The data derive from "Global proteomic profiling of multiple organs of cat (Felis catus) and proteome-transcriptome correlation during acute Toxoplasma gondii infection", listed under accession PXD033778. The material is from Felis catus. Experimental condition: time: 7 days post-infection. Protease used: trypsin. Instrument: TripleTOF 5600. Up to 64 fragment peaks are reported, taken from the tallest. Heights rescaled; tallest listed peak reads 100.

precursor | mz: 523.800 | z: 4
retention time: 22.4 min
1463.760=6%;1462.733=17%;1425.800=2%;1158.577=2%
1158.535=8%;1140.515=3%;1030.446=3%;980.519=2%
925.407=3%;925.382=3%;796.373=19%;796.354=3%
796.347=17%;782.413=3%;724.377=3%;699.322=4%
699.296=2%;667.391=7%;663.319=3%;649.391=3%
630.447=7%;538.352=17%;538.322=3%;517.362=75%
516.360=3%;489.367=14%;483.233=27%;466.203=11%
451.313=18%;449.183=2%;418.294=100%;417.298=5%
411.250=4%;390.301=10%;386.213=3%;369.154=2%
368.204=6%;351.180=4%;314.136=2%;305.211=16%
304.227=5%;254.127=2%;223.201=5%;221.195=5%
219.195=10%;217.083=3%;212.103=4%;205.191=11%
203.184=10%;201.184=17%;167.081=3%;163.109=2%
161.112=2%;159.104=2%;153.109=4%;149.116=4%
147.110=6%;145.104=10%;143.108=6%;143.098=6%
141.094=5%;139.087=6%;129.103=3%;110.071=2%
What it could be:
#1 (itraq8)-LVIPNRDPTDESK(itraq8), probability 99%
Modifications: an iTRAQ 8-plex tag on the N-terminus and an iTRAQ 8-plex tag on K13 | Calculated mass: 2091.1785 Da | Intensity explained: 53% | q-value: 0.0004
Peak assignments: internal PN = 212.103, internal TD = 217.083, cleaved tag = 305.211, internal DPT = 314.136, internal PNR = 368.204, a1 = 390.301, b1 = 418.294, y1 = 451.313, a2 = 489.367, b2 = 517.362, y2 = 538.352, b3 = 630.447, y3-H2O = 649.391, y3 = 667.391, y4 = 782.413, y6 = 980.519, b10 = 1425.800, y10 = 1462.733